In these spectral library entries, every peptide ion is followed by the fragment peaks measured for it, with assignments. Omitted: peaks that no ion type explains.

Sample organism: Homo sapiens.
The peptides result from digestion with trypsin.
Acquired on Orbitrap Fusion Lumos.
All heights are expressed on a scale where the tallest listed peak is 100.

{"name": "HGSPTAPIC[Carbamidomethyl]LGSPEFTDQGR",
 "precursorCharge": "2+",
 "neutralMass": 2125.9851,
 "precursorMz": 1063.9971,
 "peaks": {"175.119": [24, "y1"], "195.087": [30, "b2"], "282.119": [36, "b3"], "360.201": [27, "y3"], "533.244": [13, "b6-H2O"], "551.256": [34, "b6"], "949.440": [24, "y8"], "1036.483": [14, "y9"], "1055.003": [31, "parent-H2O²⁺"], "1093.493": [34, "y10"], "1206.565": [23, "y11"], "1366.613": [25, "y12"], "1576.757": [100, "y14"], "1767.813": [15, "b17"], "1845.873": [35, "y17"]}}
Confidence in the match: confident

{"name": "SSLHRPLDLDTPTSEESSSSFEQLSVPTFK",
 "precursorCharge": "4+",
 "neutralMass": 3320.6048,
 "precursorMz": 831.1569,
 "peaks": {"294.181": [14, "y2"], "425.215": [6, "b4"], "474.271": [6, "y4-H2O"], "492.280": [100, "y4"], "581.316": [7, "b5"], "591.346": [15, "y5"], "618.320": [13, "b11²⁺"], "633.334": [14, "y11-NH3²⁺"], "678.382": [35, "b6"], "717.369": [16, "b13²⁺"], "751.883": [10, "b14-H2O²⁺"], "791.462": [23, "b7"], "816.403": [10, "b15-H2O²⁺"], "825.400": [15, "b15²⁺"], "889.919": [15, "b16²⁺"], "919.519": [12, "y8"], "933.450": [8, "b17²⁺"], "968.464": [9, "b18-NH3²⁺"], "995.470": [18, "y18²⁺"], "1011.471": [8, "b19-H2O²⁺"], "1048.564": [10, "y9"], "1054.973": [12, "b20-H2O²⁺"], "1063.992": [10, "b20²⁺"], "1129.015": [11, "b21-NH3²⁺"], "1134.588": [16, "b10"], "1202.035": [10, "b22²⁺"], "1235.637": [26, "b11"], "1266.074": [12, "b23²⁺"]}}
Confidence in the match: confident

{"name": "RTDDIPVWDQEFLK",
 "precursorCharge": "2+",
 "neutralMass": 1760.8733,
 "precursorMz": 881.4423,
 "peaks": {"147.112": [36, "y1"], "159.091": [15, "W immonium"], "169.132": [5, "int PV-CO"], "197.130": [3, "int PV"], "242.185": [6, "y2-H2O"], "244.093": [11, "int DQ"], "258.108": [7, "int QE"], "260.196": [34, "y2"], "302.114": [8, "int WD"], "373.134": [10, "int DQE"], "373.184": [20, "b3"], "405.175": [6, "int QEF"], "407.265": [30, "y3"], "430.170": [7, "int WDQ"], "471.184": [11, "b4-NH3"], "488.210": [100, "b4"], "498.234": [11, "int PVWD"], "518.299": [5, "y4-H2O"], "536.308": [14, "y4"], "549.758": [6, "b9²⁺"], "559.213": [9, "int WDQE"], "584.266": [7, "b5-NH3"], "601.294": [78, "b5"], "626.291": [6, "int PVWDQ"], "646.356": [5, "y5-H2O"], "647.339": [10, "y5-NH3"], "664.364": [22, "y5"], "678.312": [12, "b11²⁺"], "755.333": [11, "int PVWDQE"], "769.425": [13, "a7"], "779.390": [17, "y6"], "797.415": [65, "b7"], "872.433": [4, "parent-H2O²⁺"], "872.939": [7, "parent-H2O²⁺+i"], "873.436": [9, "parent-H2O²⁺+2i"], "955.495": [10, "a8"], "965.477": [14, "y7"], "966.469": [14, "b8-NH3"], "983.492": [33, "b8"], "1098.521": [72, "b9"], "1161.592": [28, "y9"], "1226.580": [17, "b10"], "1274.676": [23, "y10"], "1327.626": [17, "a11"], "1355.623": [47, "b11"], "1474.689": [13, "a12"], "1475.686": [14, "a12+i"], "1502.690": [31, "b12"], "1587.777": [11, "y13-H2O"], "1615.776": [12, "b13"], "1616.782": [15, "b13+i"]}}
Confidence in the match: confident